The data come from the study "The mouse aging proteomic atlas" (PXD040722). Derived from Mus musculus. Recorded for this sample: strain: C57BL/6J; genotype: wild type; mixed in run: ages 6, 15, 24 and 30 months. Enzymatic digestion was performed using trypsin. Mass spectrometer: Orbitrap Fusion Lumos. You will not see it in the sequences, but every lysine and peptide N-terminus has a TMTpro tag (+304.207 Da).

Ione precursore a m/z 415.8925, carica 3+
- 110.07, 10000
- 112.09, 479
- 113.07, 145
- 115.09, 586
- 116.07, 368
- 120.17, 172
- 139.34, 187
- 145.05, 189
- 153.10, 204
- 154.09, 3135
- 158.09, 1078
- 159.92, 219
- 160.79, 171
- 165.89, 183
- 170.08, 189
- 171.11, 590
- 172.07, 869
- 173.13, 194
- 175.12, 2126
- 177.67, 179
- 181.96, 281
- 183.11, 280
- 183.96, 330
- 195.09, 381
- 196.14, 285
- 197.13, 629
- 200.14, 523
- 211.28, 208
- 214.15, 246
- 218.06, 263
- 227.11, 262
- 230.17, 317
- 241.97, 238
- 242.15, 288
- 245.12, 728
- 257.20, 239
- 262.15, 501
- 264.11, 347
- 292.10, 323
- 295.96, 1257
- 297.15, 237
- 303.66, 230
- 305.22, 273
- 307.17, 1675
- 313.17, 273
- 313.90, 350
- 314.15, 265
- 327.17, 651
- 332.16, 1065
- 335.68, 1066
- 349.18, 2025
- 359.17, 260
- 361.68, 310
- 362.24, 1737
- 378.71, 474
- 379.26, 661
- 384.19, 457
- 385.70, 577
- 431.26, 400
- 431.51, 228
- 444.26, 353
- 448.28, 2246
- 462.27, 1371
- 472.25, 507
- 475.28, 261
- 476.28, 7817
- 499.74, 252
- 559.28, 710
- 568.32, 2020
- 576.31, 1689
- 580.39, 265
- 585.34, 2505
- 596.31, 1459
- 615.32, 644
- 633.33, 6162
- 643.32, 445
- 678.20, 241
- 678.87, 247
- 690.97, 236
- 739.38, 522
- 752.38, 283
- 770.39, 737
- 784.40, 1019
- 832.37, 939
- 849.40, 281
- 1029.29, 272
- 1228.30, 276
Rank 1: GNHGNISSR, probability 99%
Elemental formula: C44[13C]7H85N17[15N]2O17
Error: +0.8 ppm
Bond coverage: 8 of 8
Protein match: 3-ketoacyl-CoA thiolase B, peroxisomal (Acaa1b, Q8VCH0)
Taxon: Mus musculus
Residues whose order the peaks leave open: none
What each peak is:
110.07 imm. H
112.09 imm. R-17
158.09 y1-17
172.07 internal GN
175.12 y1
195.09 internal HG
245.12 y2-17
262.15 y2
305.22 intact tag
307.17 b3^2
327.17 b4-17^2
332.16 y3-17
335.68 b4^2
349.18 y3
362.24 b1
384.19 b5-17^2
385.70 y7^2
444.26 y4-18
448.28 a2
462.27 y4
476.28 b2
559.28 y5-17
576.31 y5
585.34 a3
596.31 b3-17
615.32 y6-18
633.33 y6
752.38 y7-18
770.39 y7
784.40 b5